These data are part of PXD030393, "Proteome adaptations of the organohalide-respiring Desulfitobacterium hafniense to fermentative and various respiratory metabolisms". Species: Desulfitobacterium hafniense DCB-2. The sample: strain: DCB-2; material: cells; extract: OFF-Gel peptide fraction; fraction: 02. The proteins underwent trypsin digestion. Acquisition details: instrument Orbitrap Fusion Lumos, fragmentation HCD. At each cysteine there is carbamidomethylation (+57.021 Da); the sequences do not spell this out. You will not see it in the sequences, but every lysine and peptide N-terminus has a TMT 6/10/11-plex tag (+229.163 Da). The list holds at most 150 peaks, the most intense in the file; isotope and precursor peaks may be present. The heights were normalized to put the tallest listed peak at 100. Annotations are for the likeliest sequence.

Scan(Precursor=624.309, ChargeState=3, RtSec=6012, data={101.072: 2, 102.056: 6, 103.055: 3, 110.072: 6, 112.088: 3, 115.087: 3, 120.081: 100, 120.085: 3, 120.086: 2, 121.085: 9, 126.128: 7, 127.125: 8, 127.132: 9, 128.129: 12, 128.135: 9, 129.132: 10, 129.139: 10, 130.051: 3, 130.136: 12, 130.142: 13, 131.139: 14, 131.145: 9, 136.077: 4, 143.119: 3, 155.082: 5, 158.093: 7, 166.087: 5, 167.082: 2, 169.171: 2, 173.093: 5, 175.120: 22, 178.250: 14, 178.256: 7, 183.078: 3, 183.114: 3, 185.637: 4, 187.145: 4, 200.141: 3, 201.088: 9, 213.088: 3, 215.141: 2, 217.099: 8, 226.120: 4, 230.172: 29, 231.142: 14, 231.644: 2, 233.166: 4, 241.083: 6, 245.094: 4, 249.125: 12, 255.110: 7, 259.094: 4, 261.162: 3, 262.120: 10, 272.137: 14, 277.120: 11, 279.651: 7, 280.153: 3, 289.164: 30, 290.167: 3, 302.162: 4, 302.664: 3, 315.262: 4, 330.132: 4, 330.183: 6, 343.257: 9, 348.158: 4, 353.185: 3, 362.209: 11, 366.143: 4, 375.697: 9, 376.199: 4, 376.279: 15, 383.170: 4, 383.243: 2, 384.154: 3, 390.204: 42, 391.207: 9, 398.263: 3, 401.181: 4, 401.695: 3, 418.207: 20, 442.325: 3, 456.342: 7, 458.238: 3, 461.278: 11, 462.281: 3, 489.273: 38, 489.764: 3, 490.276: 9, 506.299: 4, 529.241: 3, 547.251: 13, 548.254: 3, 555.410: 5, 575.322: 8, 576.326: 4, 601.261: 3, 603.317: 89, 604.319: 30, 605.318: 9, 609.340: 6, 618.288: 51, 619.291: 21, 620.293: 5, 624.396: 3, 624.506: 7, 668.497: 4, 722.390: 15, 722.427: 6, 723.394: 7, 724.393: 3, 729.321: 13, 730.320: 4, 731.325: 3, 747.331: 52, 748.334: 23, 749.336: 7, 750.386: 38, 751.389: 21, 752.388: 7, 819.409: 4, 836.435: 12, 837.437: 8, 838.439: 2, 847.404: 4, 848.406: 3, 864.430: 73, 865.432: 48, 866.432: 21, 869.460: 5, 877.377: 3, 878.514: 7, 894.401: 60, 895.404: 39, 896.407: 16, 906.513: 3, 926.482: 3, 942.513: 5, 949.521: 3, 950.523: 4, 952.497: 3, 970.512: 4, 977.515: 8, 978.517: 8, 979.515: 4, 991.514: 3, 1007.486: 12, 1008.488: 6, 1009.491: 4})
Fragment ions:
| m/z | ion |
|---|---|
| 102.056 | imm. E |
| 112.088 | imm. R-NH3 |
| 120.081 | imm. F |
| 121.085 | imm. F isotope |
| 126.128 | reporter |
| 127.125 | reporter |
| 127.132 | reporter |
| 128.129 | reporter |
| 128.135 | reporter |
| 129.132 | reporter |
| 129.139 | reporter |
| 130.136 | reporter |
| 130.142 | reporter |
| 131.139 | reporter |
| 131.145 | reporter |
| 158.093 | y(1)-NH3 |
| 173.093 | internal EA-CO |
| 175.120 | y(1) |
| 183.078 | internal EA-H2O |
| 201.088 | internal EA |
| 230.172 | cleaved tag |
| 233.166 | internal IF-CO |
| 241.083 | internal EE-H2O |
| 249.125 | internal FE-CO |
| 259.094 | internal EE |
| 261.162 | internal IF |
| 262.120 | internal NF |
| 272.137 | y(2)-NH3 |
| 277.120 | internal FE |
| 289.164 | y(2) |
| 290.167 | y(2) isotope |
| 330.132 | internal EAE |
| 348.158 | internal FEA |
| 362.209 | a(1) |
| 390.204 | b(1) |
| 391.207 | b(1) isotope |
| 401.181 | y(3)-NH3 |
| 418.207 | y(3) |
| 461.278 | a(2) |
| 462.281 | a(2) isotope |
| 489.273 | b(2) |
| 490.276 | b(2) isotope |
| 529.241 | y(4)-H2O |
| 547.251 | y(4) |
| 548.254 | y(4) isotope |
| 575.322 | a(3) |
| 576.326 | a(3) isotope |
| 601.261 | y(5)-NH3 |
| 603.317 | b(3) |
| 604.319 | b(3) isotope |
| 605.318 | b(3) 2nd isotope |
| 618.288 | y(5) |
| 619.291 | y(5) isotope |
| 620.293 | y(5) 2nd isotope |
| 722.390 | a(4) |
| 723.394 | a(4) isotope |
| 724.393 | a(4) 2nd isotope |
| 729.321 | y(6)-H2O |
| 730.320 | y(6)-H2O isotope |
| 731.325 | y(6)-H2O 2nd isotope |
| 747.331 | y(6) |
| 748.334 | y(6) isotope |
| 749.336 | y(6) 2nd isotope |
| 750.386 | b(4) |
| 751.389 | b(4) isotope |
| 752.388 | b(4) 2nd isotope |
| 836.435 | a(5) |
| 837.437 | a(5) isotope |
| 838.439 | a(5) 2nd isotope |
| 847.404 | b(5)-NH3 |
| 848.406 | b(5)-NH3 isotope |
| 864.430 | b(5) |
| 865.432 | b(5) isotope |
| 866.432 | b(5) 2nd isotope |
| 877.377 | y(7)-NH3 |
| 894.401 | y(7) |
| 895.404 | y(7) isotope |
| 896.407 | y(7) 2nd isotope |
| 949.521 | a(6) |
| 977.515 | b(6) |
| 978.517 | b(6) isotope |
| 979.515 | b(6) 2nd isotope |
| 1007.486 | y(8) |
| 1008.488 | y(8) isotope |
| 1009.491 | y(8) 2nd isotope |
Shortlist:
#1 CVNFNIFEAEENR - 0.99
Mods: only the fixed ones | Elemental formula: C78[13C]4H124N21[15N]O26S | Bonds covered: 12 of 12 | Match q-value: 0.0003 | From protein: Dinitrogenase iron-molybdenum cofactor biosynthesis protein (Dhaf_1986, B8FRB1)